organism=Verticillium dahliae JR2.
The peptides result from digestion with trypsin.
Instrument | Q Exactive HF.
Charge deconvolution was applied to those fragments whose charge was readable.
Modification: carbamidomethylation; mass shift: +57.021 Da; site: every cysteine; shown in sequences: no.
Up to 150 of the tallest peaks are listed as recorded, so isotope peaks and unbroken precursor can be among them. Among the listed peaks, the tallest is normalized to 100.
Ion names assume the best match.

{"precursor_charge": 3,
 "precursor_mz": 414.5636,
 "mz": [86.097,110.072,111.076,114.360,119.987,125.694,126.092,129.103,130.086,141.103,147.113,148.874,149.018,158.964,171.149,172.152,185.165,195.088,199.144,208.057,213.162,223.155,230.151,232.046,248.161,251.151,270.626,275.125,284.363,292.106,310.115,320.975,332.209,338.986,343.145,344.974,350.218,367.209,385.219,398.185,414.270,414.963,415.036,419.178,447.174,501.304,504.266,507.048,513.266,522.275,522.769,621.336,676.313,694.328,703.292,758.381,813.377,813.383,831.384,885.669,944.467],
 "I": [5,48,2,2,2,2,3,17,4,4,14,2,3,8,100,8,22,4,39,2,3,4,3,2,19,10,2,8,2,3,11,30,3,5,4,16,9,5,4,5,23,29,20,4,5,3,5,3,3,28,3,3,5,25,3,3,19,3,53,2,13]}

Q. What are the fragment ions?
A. a2 at 171.149; y7 at 831.384; imm(H) at 110.072; b2 at 199.144; y4 at 522.275; y6 at 694.328; internal VL-CO at 185.165; y7-H2O at 813.377; y2 at 248.161; y1-H2O at 129.103; y1 at 147.113; y8 at 944.467; internal HGD at 310.115; internal LH at 251.151; internal VLH at 350.218; internal HH at 275.125; a2 isotope at 172.152; internal HGDH at 447.174; imm(L/I) at 86.097; y3-H2O at 367.209; y6-H2O at 676.313; y4-H2O at 504.266; y3 at 385.219; y1-NH3 at 130.086; internal LH-CO at 223.155; internal HG at 195.088; y9-H2O 2+ at 513.266; y2-H2O at 230.151; precursor 2+ at 621.336; internal VL at 213.162; imm(H) isotope at 111.076

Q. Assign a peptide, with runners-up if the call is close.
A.
1) VVVLHGDHHTK: near certain

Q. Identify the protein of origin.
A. Nitroreductase domain-containing protein (BJF96_g9253, A0A2J8DG38), residues 56 to 66.